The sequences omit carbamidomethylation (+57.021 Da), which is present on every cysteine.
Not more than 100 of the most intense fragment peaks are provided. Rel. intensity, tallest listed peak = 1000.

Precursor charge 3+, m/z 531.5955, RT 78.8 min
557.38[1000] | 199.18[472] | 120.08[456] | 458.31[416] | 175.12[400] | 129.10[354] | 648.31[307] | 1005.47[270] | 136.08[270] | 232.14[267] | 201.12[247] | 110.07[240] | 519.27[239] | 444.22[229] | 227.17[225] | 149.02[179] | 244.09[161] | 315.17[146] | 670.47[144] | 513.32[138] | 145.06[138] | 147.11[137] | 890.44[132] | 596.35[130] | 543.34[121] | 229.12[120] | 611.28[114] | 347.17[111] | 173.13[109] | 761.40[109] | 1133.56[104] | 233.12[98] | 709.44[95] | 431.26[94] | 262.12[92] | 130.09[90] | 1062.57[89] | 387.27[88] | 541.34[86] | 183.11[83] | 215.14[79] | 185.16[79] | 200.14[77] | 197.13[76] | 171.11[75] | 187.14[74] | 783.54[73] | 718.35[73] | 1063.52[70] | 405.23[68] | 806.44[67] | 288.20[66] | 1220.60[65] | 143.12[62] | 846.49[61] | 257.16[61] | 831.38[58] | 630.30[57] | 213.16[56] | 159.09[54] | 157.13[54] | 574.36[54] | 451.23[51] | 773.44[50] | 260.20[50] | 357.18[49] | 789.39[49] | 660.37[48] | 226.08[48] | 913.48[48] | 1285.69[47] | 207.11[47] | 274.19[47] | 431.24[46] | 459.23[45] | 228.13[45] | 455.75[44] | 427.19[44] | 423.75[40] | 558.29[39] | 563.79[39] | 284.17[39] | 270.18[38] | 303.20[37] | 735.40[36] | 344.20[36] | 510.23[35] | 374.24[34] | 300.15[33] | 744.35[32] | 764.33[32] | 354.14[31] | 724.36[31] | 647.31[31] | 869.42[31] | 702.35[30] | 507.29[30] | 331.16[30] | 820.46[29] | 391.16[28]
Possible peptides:
1. SGGGLSKDEIENMVR selected as M+1: fairly confident
Modifications: none | Elemental formula: C64H110N20O25S | Monoisotopic mass: 1590.7672 Da | Intensity explained: 19% | Order taken from the database: S1-G2, G3-L5
Ion assignments: {"145.06": "b2", "175.12": "y1", "257.16": "y2-NH3", "274.19": "y2", "405.23": "y3", "459.23": "b6", "519.27": "y4", "630.30": "y5-H2O", "648.31": "y5", "702.35": "b8", "724.36": "y13 2+", "744.35": "y14-NH3 2+", "761.40": "y6", "831.38": "b9", "890.44": "y7", "1005.47": "y8", "1133.56": "y9", "1220.60": "y10"}
Likely also present: LVEHADGFITYDGR (3+), giving b2 213.16, y2 232.14, y3 347.17, y4 510.23, y5 611.28, b8 869.42

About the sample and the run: Species of origin: Schistosoma mansoni. The sample: material: male head; time: adult, 45 days after mouse infection; sex: male. The peptides come from proteins digested with trypsin.